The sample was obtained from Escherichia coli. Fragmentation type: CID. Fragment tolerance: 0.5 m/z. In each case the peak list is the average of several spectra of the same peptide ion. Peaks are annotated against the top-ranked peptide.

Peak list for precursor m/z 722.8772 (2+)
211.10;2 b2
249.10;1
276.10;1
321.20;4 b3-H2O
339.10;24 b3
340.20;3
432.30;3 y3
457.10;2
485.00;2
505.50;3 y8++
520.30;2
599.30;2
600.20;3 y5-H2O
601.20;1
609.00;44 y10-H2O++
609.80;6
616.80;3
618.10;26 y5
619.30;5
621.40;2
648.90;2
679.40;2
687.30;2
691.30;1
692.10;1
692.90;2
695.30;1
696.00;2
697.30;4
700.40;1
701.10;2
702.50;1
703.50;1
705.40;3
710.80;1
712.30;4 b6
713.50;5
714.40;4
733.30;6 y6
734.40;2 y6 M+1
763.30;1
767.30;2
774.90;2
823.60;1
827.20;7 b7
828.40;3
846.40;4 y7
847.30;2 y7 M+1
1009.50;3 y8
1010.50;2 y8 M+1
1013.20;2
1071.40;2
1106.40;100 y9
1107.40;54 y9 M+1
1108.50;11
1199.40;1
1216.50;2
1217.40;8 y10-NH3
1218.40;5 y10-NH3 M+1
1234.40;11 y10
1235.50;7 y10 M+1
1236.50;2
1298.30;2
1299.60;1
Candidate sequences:
- PIQPYIDGEWVK: 0.99
Mods: none
Chemical formula: C69H101N15O19
Matched intensity: 77%
Cleavages seen: 7 of 11
Source protein: Cytosol non-specific dipeptidase (pepD, P15288)
Organism: Escherichia coli
Stretches of unproven order: P1-I2, G8-E9, W10-K12